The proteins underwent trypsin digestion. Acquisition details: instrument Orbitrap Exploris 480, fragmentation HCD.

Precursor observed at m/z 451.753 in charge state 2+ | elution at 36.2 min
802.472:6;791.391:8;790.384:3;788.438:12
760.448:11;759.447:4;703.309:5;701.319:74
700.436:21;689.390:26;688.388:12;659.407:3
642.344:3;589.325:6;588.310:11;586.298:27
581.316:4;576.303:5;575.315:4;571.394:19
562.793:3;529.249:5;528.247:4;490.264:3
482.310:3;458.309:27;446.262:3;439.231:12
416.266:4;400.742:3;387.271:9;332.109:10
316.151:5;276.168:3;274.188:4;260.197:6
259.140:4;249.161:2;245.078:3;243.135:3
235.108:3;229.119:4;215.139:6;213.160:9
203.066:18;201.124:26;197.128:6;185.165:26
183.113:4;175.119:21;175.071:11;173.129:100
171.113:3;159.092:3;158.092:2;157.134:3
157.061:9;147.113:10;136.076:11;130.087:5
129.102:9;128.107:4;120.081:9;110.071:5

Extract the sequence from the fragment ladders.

The precursor, m/z 451.753 with charge state 2+, has neutral mass 901.491 Da.

y ions read from the C-terminal end; the starting point is water plus a proton (19.018):
y1 175.119: +156.101 = R
y2 274.188: +99.069 = V
y3 387.271: +113.083 = L/I
y4 458.309: +71.038 = A
y5 571.394: +113.085 = L/I
y6 700.436: +129.042 = E
Step from the last y ion to MH+: 202.06 = possibly A + M, or D + S (order not shown)

b series, read from the N-terminus, starting from a proton (1.007):
b2 203.066: +202.059 = possibly A + M, or D + S (order not shown)
b3 332.109: +129.043 = E

That gives (202.059 Da)ELALVR; these steps do not settle the rest. Any L could be I.

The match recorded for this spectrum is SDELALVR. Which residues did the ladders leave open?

202.059: SD, 202.059 by calculation
Calculated mass 901.487 Da; observed 901.491 Da.

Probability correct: 0.99
Fragment matches: 175.119: y1; 274.188: y2; 387.271: y3; 458.309: y4; 571.394: y5; 700.436: y6; 203.066: b2; 332.109: b3; 158.092: y1-NH3; 175.071: a2